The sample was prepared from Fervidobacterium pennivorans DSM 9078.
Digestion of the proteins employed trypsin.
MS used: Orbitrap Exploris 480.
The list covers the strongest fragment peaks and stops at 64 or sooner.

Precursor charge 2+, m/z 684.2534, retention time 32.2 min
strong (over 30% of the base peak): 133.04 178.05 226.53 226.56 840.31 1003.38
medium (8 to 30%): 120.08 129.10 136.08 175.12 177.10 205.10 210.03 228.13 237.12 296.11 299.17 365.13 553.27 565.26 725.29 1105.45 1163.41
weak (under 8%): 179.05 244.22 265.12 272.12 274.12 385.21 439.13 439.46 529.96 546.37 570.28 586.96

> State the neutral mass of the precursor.
Using (m/z − 1.00728) × 2, the mass is 1366.492 Da.

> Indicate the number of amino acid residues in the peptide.
Its length is 11 residues.

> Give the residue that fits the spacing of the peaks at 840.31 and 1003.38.
They sit 163.07 apart, and that matches tyrosine (Y) (residue mass 163.06).

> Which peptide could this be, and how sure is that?
GFC[Carbamidomethyl]YDC[Carbamidomethyl]TSSDR
Conf.: very strong

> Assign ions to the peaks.
* 120.08 = immonium F
* 133.04 = immonium C(cam)
* 136.08 = immonium Y
* 175.12 = y1
* 177.10 = a2
* 205.10 = b2
* 365.13 = b3
* 439.13 = int C[Carbamidomethyl]YD
* 565.26 = y5
* 725.29 = y6
* 840.31 = y7
* 1003.38 = y8
* 1163.41 = y9

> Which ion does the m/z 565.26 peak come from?
The peak at m/z 565.26 is y5: the last 5 residues (TSSDR), charge 1+.

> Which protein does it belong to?
Response regulator consisting of a CheY-like receiver domain and a Fis-type HTH domain protein (Ferpe_0854, H9UBS6), residues 174 to 184.

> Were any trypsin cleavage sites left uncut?
None.

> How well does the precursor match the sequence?
By calculation the m/z is 684.2532, which means an error of +0.3 ppm.